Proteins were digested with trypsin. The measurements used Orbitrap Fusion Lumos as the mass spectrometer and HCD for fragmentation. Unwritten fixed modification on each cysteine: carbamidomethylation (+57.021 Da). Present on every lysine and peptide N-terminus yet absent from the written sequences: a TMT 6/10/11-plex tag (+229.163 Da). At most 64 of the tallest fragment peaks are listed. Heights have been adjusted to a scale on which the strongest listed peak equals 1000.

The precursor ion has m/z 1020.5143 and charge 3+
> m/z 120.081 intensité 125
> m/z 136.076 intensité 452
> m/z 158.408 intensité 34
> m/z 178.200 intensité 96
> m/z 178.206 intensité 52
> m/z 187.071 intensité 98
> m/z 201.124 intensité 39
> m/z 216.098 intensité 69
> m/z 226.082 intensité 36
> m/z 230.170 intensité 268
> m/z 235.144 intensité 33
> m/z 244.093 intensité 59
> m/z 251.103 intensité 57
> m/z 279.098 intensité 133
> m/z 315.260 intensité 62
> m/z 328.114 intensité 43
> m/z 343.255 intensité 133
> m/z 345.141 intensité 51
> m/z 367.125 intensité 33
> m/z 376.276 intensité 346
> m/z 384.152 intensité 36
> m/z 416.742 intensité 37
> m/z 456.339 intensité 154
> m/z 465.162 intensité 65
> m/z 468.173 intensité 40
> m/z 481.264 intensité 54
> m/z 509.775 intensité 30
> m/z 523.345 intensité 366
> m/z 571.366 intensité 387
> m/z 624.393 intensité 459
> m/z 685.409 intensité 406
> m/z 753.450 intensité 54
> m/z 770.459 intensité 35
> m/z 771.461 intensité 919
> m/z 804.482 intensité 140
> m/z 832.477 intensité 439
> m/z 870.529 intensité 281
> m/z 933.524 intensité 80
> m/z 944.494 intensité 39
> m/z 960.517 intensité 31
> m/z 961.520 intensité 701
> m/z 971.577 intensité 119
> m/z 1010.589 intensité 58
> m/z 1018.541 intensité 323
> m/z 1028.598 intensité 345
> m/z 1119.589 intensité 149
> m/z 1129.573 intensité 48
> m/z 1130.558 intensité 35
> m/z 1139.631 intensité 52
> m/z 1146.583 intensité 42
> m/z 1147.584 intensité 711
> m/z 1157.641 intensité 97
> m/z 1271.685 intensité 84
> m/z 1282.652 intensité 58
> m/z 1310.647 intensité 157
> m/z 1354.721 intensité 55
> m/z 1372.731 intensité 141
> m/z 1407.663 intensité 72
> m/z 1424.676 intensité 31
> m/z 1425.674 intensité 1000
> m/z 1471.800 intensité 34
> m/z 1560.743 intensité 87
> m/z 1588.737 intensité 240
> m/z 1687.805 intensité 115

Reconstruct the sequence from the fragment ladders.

Converting the precursor at m/z 1020.5143 (3+) to neutral mass gives 3058.521 Da.

From the C-terminus, the y series, with water plus one proton (19.018) as its origin:
y1 376.276: +357.258 = K(+229.16)
y2 523.345: +147.069 = F
y3 624.393: +101.048 = T
y4 771.461: +147.068 = F
y5 870.529: +99.068 = V
y6 971.577: +101.048 = T
y7 1028.598: +57.021 = G
y8 1157.641: +129.043 = E
y9 1271.685: +114.044 = N
y10 1372.731: +101.046 = T
y11 1471.800: +99.069 = V
Last y ion to whole peptide (MH+): 1587.73 = unidentified residues

We read the b series from the N-terminus, starting from a proton (1.007):
b1 343.255: +342.248 = L/I with the terminal +229.16
b2 456.339: +113.084 = L/I
b3 571.366: +115.027 = D
b4 685.409: +114.043 = N
b5 832.477: +147.068 = F
b6 961.520: +129.043 = E
b7 1018.541: +57.021 = G
b8 1147.584: +129.043 = E
b9 1310.647: +163.063 = Y
b10 1425.674: +115.027 = D
b11 1588.737: +163.063 = Y
b12 1687.805: +99.068 = V

Record: peptide LIDNFEGEYDYVTNEGTVFTFK, matched; mass 3058.522 Da, calculated. Telling L from I takes more than these masses.

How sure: 0.99
Fragment annotation: 1425.674 -> b10; 771.461 -> y4; 1147.584 -> b8; 961.520 -> b6; 624.393 -> y3; 136.076 -> immonium Y; 832.477 -> b5; 685.409 -> b4; 571.366 -> b3; 523.345 -> y2; 376.276 -> y1; 1028.598 -> y7; 1018.541 -> b7; 870.529 -> y5; 230.170 -> tag ion; 1588.737 -> b11; 1310.647 -> b9; 456.339 -> b2; 1119.589 -> a8; 1372.731 -> y10; 804.482 -> a5; 279.098 -> int(YD); 343.255 -> b1; 120.081 -> immonium F; 971.577 -> y6; 1687.805 -> b12; 187.071 -> int(EG); 1157.641 -> y8; 1560.743 -> a11; 1271.685 -> y9; 933.524 -> a6; 1407.663 -> b10-H2O; 216.098 -> int(TN); 465.162 -> int(GEYD); 315.260 -> a1; 244.093 -> int(NE); 1282.652 -> a9; 1010.589 -> y7-H2O; 251.103 -> int(YD-CO); 1354.721 -> y10-H2O; 753.450 -> y4-H2O; 1139.631 -> y8-H2O; 345.141 -> int(TNE); 1129.573 -> b8-H2O; 201.124 -> int(VT); 944.494 -> b6-NH3; 226.082 -> int(NE-H2O); 1130.558 -> b8-NH3; 1471.800 -> y11